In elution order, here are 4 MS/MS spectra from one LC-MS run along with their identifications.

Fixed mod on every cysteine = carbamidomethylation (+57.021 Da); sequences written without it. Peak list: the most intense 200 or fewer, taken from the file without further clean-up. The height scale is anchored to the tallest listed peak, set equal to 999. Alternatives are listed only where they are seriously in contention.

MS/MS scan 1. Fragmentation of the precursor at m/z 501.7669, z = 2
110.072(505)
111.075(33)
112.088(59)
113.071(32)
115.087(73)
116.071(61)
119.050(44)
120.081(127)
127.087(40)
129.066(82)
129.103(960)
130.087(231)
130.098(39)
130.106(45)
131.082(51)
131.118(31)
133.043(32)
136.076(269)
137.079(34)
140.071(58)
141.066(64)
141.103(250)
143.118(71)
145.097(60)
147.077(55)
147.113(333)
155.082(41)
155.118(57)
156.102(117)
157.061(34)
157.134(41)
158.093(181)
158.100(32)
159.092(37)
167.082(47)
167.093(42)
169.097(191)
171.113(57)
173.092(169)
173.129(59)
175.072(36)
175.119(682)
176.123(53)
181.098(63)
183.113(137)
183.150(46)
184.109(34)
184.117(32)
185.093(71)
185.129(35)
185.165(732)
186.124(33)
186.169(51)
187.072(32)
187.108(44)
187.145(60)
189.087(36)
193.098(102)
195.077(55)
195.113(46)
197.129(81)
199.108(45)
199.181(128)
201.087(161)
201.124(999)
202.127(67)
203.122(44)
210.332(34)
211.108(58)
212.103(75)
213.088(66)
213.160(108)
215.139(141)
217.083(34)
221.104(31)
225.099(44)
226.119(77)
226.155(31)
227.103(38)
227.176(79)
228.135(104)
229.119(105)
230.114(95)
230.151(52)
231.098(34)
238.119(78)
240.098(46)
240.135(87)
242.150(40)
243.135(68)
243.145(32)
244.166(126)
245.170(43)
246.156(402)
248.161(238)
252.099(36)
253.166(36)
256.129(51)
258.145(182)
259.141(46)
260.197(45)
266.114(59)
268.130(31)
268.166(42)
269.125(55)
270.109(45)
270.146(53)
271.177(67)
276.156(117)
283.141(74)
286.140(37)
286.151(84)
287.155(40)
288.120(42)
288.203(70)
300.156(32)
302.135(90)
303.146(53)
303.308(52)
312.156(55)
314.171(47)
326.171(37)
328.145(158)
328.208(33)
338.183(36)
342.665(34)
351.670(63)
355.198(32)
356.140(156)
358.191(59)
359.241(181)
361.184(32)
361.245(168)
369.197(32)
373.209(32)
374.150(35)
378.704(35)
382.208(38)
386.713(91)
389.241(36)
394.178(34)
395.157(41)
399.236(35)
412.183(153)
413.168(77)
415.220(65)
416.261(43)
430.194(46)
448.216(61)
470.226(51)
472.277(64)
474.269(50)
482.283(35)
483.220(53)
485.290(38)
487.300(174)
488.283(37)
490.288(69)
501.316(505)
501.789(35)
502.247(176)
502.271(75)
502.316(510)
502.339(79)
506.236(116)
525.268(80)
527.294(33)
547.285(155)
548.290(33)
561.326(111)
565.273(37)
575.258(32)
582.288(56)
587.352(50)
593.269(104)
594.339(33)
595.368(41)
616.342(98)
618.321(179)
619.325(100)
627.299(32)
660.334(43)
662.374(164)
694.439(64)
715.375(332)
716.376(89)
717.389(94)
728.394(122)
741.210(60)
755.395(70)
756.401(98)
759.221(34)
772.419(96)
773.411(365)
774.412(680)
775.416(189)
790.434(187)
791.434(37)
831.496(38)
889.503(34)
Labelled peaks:
* 175.119 = y1
* 288.203 = y2
* 416.261 = y3
* 487.300 = y4
* 616.342 = y5
* 717.389 = y6
* 774.412 = y7
* 229.119 = b2
* 286.140 = b3
* 158.093 = y1-17
* 271.177 = y2-17
* 399.236 = y3-17
* 756.401 = y7-18
* 378.704 = y7-18^2
* 211.108 = b2-18
* 268.130 = b3-18
* 201.124 = a2
* 258.145 = a3
* 270.109 = GTE-18 internal
* 288.120 = GTE internal
* 302.135 = TEA internal
* 430.194 = TEAQ internal
* 112.088 = imm(R-17)
* 176.123 = y1 M+1
* 202.127 = a2 M+1
* 775.416 = y7 M+1
Peptide call: DIGTEAQIR
Conf.: near certain, 98%
Could also be: -
Mods: none | Chemical formula: C41H71N13O16 | Precursor mass error: +5.1 ppm | Stretches of unproven order: D1-I2
Looks chimeric with: LVQTAELTK [z=2] - y1 147.113, b2 213.160, y2 248.161, y3 361.245, y4 490.288, y5 561.326, y6 662.374, y7 790.434, y8 889.503

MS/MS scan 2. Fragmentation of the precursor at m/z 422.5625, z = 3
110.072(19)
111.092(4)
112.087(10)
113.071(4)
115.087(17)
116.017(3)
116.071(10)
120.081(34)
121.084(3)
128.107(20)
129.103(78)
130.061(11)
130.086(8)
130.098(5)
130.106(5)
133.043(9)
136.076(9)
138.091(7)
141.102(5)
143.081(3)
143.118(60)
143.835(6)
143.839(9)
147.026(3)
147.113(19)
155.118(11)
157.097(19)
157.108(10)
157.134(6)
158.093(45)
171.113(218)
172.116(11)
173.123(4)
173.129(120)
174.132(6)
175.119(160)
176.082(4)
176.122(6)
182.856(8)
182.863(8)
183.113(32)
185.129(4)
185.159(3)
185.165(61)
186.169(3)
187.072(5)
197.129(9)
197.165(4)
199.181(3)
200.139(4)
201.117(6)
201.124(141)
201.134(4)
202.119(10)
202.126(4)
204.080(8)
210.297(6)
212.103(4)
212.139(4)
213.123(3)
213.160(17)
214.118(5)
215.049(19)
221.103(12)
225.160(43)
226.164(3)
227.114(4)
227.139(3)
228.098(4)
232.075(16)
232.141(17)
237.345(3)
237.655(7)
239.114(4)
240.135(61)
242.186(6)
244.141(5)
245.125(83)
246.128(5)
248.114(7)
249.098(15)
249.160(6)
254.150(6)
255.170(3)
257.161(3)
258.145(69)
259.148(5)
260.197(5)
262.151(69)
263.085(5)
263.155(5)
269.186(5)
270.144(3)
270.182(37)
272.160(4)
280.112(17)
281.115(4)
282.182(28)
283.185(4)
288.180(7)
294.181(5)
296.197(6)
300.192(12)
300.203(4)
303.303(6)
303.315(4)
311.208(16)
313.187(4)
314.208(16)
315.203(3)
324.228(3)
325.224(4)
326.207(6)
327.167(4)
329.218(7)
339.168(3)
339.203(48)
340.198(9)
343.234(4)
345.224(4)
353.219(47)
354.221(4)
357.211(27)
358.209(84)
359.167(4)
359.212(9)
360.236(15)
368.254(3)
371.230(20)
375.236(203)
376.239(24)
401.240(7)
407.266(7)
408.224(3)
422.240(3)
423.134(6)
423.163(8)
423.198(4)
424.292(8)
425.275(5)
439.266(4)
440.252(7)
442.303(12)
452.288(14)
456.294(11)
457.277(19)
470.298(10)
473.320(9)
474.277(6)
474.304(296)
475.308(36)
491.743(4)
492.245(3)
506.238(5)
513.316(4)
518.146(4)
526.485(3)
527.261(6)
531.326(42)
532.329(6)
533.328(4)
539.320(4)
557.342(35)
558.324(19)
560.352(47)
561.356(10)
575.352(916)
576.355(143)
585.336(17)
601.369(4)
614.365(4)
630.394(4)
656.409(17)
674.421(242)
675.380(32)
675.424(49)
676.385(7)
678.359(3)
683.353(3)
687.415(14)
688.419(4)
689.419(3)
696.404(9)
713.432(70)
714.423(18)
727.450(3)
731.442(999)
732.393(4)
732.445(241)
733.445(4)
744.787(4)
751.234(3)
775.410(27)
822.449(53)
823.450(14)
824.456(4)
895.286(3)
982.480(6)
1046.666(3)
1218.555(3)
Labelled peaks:
* 175.119 = y1
* 232.141 = y2
* 360.236 = y3
* 473.320 = y4
* 560.352 = y5
* 675.380 = y6
* 822.449 = y7
* 982.480 = y8
* 491.743 = y8^2
* 527.261 = y9^2
* 213.160 = b2
* 157.108 = y1-18
* 158.093 = y1-17
* 456.294 = y4-17
* 185.165 = a2
* 112.087 = imm(R-17)
* 120.081 = imm(F)
* 133.043 = imm(C(cam))
* 121.084 = imm(F) M+1
* 176.122 = y1 M+1
* 186.169 = a2 M+1
* 492.245 = y8^2 M+1
* 561.356 = y5 M+1
* 676.385 = y6 M+1
* 823.450 = y7 M+1
* 824.456 = y7 M+2
Peptide call: VIACFDSLKGR
Conf.: very likely, 90%
Could also be: -
Mods: only the fixed ones | Chemical formula: C55H92N16O16S | Precursor mass error: +4.6 ppm | Stretches of unproven order: V1-I2

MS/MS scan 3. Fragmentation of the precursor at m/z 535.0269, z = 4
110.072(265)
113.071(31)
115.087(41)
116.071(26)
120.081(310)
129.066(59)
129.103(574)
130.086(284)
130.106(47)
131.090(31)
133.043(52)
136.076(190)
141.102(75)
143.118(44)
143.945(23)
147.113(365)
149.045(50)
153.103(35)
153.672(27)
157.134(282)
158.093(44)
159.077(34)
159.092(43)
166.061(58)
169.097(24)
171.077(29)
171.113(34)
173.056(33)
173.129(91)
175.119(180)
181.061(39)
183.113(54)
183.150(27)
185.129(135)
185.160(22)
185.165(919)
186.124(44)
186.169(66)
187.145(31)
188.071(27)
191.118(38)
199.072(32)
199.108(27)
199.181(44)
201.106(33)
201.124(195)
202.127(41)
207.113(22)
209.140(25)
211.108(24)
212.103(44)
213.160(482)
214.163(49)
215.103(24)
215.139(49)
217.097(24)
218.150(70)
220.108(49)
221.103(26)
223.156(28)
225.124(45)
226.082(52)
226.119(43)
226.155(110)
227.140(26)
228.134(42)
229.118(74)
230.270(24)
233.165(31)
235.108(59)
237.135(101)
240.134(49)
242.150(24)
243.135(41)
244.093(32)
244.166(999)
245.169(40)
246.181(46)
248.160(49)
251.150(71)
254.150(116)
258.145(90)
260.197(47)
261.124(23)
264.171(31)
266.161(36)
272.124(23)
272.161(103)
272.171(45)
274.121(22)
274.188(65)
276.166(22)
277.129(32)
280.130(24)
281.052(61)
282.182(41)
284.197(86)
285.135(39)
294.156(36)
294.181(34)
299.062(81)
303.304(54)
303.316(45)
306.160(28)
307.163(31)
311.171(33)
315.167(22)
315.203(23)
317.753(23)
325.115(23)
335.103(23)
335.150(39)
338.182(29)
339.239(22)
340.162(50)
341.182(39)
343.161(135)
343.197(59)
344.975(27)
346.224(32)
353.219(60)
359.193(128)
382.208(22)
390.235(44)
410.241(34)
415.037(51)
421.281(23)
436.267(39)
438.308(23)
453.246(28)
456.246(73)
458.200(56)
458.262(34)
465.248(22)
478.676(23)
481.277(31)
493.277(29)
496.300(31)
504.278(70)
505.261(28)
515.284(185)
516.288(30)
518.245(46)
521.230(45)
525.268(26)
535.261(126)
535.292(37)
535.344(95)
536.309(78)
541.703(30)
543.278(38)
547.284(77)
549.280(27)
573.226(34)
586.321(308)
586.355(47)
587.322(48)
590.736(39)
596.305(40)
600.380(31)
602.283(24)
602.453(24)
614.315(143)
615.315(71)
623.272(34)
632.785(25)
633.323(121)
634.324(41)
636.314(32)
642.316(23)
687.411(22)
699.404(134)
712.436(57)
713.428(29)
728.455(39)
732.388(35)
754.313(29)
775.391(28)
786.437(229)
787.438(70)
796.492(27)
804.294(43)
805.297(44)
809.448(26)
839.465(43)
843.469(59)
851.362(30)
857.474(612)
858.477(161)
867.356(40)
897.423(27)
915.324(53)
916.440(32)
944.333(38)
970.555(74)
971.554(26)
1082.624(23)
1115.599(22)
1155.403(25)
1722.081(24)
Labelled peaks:
* 147.113 = y1
* 246.181 = y2
* 390.235 = y4
* 504.278 = y5
* 633.323 = y6
* 732.388 = y7
* 465.248 = y13^3
* 185.129 = b2
* 242.150 = b3
* 129.103 = y1-18
* 130.086 = y1-17
* 315.203 = y3-18
* 311.171 = b4-18
* 157.134 = a2
* 120.081 = imm(F)
* 130.106 = y1-18 M+1
* 131.090 = y1-17 M+1
* 634.324 = y6 M+1
Peptide call: AIGSKDDGKLDFSAVENGSVK
Conf.: very likely, 90%
Could also be: -
Mods: none | Chemical formula: C91H149N25O34 | Precursor mass error: +4.0 ppm | Stretches of unproven order: A1-I2, S4-G8, K9-A14, G18-S19

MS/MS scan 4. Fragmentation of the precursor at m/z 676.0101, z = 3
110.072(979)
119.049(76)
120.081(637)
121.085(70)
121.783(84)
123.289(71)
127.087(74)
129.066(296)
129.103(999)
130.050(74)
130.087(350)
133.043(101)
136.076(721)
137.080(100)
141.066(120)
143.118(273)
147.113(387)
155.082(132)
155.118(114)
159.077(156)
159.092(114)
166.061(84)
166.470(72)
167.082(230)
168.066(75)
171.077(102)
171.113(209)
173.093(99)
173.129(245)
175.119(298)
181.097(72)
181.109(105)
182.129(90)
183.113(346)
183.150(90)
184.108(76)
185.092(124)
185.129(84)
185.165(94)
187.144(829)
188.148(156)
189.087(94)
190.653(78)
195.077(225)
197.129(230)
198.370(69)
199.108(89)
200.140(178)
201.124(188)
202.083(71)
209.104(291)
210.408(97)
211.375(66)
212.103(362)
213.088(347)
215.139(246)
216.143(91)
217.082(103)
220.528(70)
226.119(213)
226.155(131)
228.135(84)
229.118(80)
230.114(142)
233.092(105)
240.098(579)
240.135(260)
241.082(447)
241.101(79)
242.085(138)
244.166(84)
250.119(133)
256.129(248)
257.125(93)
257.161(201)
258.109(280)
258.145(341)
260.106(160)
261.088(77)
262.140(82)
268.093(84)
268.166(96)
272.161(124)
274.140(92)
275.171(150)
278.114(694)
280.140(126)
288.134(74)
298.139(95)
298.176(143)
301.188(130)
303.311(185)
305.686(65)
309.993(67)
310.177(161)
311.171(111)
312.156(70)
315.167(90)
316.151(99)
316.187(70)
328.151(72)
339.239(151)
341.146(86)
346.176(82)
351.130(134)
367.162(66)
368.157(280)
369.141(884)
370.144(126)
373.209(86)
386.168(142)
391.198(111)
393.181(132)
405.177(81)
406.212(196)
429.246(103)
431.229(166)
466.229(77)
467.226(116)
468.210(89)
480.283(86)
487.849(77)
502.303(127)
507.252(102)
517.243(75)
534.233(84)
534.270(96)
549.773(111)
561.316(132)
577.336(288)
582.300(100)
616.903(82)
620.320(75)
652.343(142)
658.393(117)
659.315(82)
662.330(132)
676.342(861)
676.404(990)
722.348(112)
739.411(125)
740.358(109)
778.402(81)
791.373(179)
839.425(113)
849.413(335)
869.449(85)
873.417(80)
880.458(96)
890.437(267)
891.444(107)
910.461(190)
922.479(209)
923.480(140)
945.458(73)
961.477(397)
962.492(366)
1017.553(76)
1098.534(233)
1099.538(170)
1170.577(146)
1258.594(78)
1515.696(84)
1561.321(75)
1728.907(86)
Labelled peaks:
* 147.113 = y1
* 275.171 = y2
* 406.212 = y3
* 534.270 = y4
* 662.330 = y5
* 791.373 = y6
* 890.437 = y7
* 961.477 = y8
* 1098.534 = y9
* 549.773 = y9^2
* 258.109 = b2
* 386.168 = b3
* 129.103 = y1-18
* 130.087 = y1-17
* 257.161 = y2-18
* 258.145 = y2-17
* 517.243 = y4-17
* 873.417 = y7-17
* 240.098 = b2-18
* 241.082 = b2-17
* 368.157 = b3-18
* 369.141 = b3-17
* 467.226 = b4-18
* 468.210 = b4-17
* 740.358 = b7-18
* 839.425 = b8-18
* 910.461 = b9-18
* 230.114 = a2
* 256.129 = TTA-18 internal
* 272.161 = TAV internal
* 274.140 = TTA internal
* 280.140 = AHA internal
* 373.209 = VTTA internal
* 110.072 = imm(H)
* 241.101 = b2-18 M+1
* 242.085 = b2-17 M+1
* 370.144 = b3-17 M+1
* 891.444 = y7 M+1
* 1099.538 = y9 M+1
Peptide call: QEQVTTAVAHAVEQQMQK
Conf.: near certain, 99%
Could also be: -
Mods: none | Chemical formula: C84H140N26O30S | Precursor mass error: +6.7 ppm | Stretches of unproven order: Q1-E2, V4-A9
Looks chimeric with: YNILGTNAIMDK [z=2] - y2 262.140, b2 278.114, b3 391.198, y3 393.181, y8 849.413, y9 962.492

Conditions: The sample was obtained from Mus musculus. AT2 cells isolated, proteins extracted by MPLEx, reduced, alkylated, trypsin digested, C18 desalted; nanoLC (70 cm C18) on Q Exactive HF-X, data-dependent HCD, label-free. Recorded for this sample: strain: C57BL/6J; material: isolated lung alveolar type 2 cells; genotype: wild type (WT/CreERT). Enzyme used for proteolysis: trypsin. The spectra were recorded with HCD fragmentation.